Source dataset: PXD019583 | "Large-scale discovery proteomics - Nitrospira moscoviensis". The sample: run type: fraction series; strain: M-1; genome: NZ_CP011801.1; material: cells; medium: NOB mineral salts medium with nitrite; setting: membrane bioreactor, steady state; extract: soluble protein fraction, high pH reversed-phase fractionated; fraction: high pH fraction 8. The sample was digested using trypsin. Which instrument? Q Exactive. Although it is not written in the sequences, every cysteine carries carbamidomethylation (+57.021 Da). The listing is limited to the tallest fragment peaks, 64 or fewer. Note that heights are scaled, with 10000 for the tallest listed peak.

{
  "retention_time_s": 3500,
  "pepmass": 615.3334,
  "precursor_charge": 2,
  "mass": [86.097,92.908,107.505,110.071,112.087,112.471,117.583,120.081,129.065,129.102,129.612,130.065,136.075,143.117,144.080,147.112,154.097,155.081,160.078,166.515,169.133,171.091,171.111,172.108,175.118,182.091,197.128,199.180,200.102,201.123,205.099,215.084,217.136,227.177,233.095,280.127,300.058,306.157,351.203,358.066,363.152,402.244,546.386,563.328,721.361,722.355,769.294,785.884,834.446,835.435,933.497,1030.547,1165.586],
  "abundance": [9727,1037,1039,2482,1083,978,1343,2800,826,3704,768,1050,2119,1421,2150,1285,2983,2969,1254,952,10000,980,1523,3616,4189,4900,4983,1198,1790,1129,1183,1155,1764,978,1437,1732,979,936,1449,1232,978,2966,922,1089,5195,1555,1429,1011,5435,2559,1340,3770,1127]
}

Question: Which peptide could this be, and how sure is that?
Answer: {"QAPVIGFDINR": "firm"}

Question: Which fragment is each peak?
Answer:
| m/z | ion |
|---|---|
| 86.10 | imm. L/I |
| 112.09 | imm. R-NH3 |
| 120.08 | imm. F |
| 143.12 | int(IG-CO) |
| 169.13 | int(PV-CO) |
| 171.11 | int(IG) |
| 172.11 | a2 |
| 175.12 | y1 |
| 182.09 | b2-H2O |
| 197.13 | int(PV) |
| 200.10 | b2 |
| 280.13 | b3-NH3 |
| 402.24 | y3 |
| 721.36 | y6 |
| 834.45 | y7 |
| 933.50 | y8 |
| 1030.55 | y9 |

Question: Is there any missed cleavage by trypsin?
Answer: None.

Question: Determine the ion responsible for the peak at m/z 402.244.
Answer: At m/z 402.244 the ion is y3, which denotes the last 3 residues (INR), charge 1+.

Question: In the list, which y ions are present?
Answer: y1, y3, y6, y7, y8 and y9.